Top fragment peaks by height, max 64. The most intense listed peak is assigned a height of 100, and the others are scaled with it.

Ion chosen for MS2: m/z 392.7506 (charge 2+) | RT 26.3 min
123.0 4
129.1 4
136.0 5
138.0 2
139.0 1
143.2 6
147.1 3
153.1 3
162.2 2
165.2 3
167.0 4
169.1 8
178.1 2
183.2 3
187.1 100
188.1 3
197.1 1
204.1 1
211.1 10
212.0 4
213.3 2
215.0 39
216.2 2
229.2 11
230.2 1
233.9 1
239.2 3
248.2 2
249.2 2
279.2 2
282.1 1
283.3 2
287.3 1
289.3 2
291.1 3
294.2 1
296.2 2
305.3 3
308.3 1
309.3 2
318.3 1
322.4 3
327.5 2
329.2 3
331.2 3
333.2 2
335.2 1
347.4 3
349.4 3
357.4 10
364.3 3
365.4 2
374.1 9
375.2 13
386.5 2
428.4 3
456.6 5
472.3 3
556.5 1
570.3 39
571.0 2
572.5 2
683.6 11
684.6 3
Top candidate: TLNVKPL (firm, 99%)
Calculated mass: 783.4854 Da
Precursor error: +1.5 ppm
Intensity explained: 59%
Bonds covered: 5 of 6
Protein match: Sorbitol dehydrogenase (Sord, Q64442)
Location: 315-321
Precursor neutral mass: 783.487 Da
Cleavage: one end was not made by the enzyme
Order not fixed by the main ion series: P6-L7
Peak identities:
ion	m/z
y2	229.2
y3	357.4
y5	570.3
y6	683.6
b2	215.0
b3	329.2
b4	428.4
y2-18	211.1
a2	187.1
y6 M+1	684.6

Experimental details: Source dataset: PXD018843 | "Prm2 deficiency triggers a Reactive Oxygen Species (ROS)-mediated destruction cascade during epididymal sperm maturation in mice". The specimen is from Mus musculus. The study asks how loss of protamine 2 causes secondary sperm defects in mice. Epididymal sperm proteomes of Prm2-deficient, heterozygous and wild-type males were compared by label-free quantitative proteomics. Peptides were generated by digestion with trypsin. Instrument: LTQ Orbitrap Elite (fragmentation by CID). Low-resolution MS/MS; allow 0.5 m/z on fragment masses.